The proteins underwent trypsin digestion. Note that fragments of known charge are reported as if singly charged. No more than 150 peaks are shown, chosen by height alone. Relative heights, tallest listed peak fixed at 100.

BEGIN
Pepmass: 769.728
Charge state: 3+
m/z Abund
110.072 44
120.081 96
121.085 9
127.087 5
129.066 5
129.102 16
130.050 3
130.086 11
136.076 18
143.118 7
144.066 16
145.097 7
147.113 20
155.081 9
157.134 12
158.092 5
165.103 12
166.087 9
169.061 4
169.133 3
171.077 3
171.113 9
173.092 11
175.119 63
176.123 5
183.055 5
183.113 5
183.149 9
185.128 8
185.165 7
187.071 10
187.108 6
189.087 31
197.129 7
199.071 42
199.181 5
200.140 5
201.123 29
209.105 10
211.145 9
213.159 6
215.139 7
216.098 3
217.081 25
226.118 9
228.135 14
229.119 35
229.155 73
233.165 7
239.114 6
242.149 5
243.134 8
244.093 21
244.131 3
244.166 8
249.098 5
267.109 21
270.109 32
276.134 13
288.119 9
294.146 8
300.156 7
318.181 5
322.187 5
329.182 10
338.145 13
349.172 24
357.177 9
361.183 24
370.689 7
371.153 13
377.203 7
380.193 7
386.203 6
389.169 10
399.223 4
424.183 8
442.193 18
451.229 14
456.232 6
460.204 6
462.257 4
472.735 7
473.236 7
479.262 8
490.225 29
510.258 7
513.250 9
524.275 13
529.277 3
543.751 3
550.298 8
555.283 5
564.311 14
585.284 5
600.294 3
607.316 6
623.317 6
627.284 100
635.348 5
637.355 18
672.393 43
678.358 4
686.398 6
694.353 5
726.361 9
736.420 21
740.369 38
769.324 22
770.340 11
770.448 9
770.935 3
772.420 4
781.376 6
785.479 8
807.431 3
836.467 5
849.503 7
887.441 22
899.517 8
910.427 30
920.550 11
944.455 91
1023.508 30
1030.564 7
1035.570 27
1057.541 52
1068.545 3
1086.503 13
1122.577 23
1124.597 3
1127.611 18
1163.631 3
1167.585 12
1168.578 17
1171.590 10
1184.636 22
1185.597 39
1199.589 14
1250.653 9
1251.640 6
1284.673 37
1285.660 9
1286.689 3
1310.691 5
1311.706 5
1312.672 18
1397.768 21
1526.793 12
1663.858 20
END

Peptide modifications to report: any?
Nope.

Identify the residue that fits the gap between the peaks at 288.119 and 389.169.
The spacing of 101.050 matches threonine (T), whose residue mass is 101.048.

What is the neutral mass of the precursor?
It comes to 2306.162 Da, via (m/z − 1.00728) × 3.

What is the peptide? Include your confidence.
DTATALAHELVQLGFIHEADR
Certainty: near certain, 99%
Other candidates: none

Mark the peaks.
y1+ 175.119; y3+ 361.183; y4+ 490.225; y5+ 627.284; y6+ 740.369; y6++ 370.689; y7+ 887.441; y8+ 944.455; y8++ 472.735; y9+ 1057.541; y9++ 529.277; y10+ 1185.597; y11+ 1284.673; y12+ 1397.768; y13+ 1526.793; y14+ 1663.858; b2+ 217.081; b3+ 288.119; b4+ 389.169; b5+ 460.204; b8+ 781.376; b9+ 910.427; b10+ 1023.508; b11+ 1122.577; b12+ 1250.653; y1-NH3+ 158.092; y10-H2O+ 1167.585; y10-NH3+ 1168.578; b2-H2O+ 199.071; b3-H2O+ 270.109; b4-H2O+ 371.153; b5-H2O+ 442.193; b6-H2O+ 555.283; a2+ 189.087; internal LG-CO 143.118; internal TA-CO 145.097; internal TA-H2O 155.081; internal AL-CO 157.134; internal LG 171.113; internal TA 173.092; internal AL 185.128; internal LV-CO 185.165; internal AD 187.071; internal VQ-CO 200.140; internal AH 209.105; internal LV 213.159; internal EL-CO 215.139; internal ATA-H2O 226.118; internal VQ 228.135; internal HE-CO 239.114; internal QL 242.149; internal EL 243.134; internal ATA 244.131; internal HE-H2O 249.098; internal HE 267.109; internal LGF 318.181; internal LAH 322.187; internal AHE 338.145; internal HEL 380.193; internal LAHE 451.229; internal HELV 479.262; imm. H 110.072; imm. F 120.081; imm. F iso1 121.085; y1+ iso1 176.123; y8++ iso1 473.236

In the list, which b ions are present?
b2, b3, b4, b5, b8, b9, b10, b11 and b12.

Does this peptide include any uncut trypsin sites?
None.